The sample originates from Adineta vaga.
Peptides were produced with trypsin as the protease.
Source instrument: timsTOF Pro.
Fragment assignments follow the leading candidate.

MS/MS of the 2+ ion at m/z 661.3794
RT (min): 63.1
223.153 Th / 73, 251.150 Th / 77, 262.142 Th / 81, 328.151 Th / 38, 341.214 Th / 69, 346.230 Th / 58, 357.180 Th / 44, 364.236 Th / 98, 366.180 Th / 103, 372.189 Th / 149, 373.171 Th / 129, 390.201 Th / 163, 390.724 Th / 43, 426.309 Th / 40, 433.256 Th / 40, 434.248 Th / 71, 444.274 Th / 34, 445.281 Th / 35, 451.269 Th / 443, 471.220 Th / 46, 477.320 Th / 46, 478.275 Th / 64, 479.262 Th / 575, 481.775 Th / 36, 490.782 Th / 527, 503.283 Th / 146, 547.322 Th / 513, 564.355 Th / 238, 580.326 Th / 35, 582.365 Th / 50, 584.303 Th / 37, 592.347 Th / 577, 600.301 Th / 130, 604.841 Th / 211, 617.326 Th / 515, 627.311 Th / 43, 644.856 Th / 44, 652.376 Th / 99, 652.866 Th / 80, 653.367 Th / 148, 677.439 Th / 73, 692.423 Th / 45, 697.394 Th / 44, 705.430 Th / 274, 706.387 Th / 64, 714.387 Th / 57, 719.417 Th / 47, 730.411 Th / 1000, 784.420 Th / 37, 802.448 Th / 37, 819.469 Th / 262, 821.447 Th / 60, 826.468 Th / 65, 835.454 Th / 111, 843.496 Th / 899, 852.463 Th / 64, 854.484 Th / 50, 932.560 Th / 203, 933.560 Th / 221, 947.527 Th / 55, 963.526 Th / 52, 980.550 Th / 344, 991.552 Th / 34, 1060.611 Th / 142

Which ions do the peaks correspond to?
262.142 -> y2 +DK | 390.201 -> y3 +Q | 503.283 -> y4 +I | 617.326 -> y5 +N | 730.411 -> y6 +L | 843.496 -> y7 +L | 980.550 -> y8 +H | 490.782 -> y8^2+ | 547.322 -> y9^2+ +L | 604.841 -> y10^2+ +D | 479.262 -> b4 | 592.347 -> b5 +L | 705.430 -> b6 +L | 819.469 -> b7 +N | 932.560 -> b8 +I | 1060.611 -> b9 +Q | 372.189 -> y3-18 | 373.171 -> y3-17 | 600.301 -> y5-17 | 826.468 -> y7-17 | 963.526 -> y8-17 | 481.775 -> y8-18^2+ | 802.448 -> b7-17 | 451.269 -> a4 | 564.355 -> a5 | 677.439 -> a6 | 652.376 -> precursor-18^2+ | 652.866 -> precursor-17^2+ | 251.150 -> internal LH | 357.180 -> internal IQD | 364.236 -> internal LHL | 366.180 -> internal DLH | 471.220 -> internal NIQD | 477.320 -> internal LHLL | 478.275 -> internal HLLN | 933.560 -> b8 M+1

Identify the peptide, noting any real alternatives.
LDLHLLNIQDK
Assignment confidence: confident

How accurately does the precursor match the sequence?
Against the calculated m/z of 661.3774, the error is +3.1 ppm.

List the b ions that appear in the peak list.
b4, b5, b6, b7, b8 and b9.

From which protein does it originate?
Small-subunit processome Utp12 domain-containing protein (EDS130_LOCUS20129, A0A814LI89, Adineta ricciae), residues 380 to 390 (not unique: other genes encoding it, 1).

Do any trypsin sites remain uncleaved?
No, none.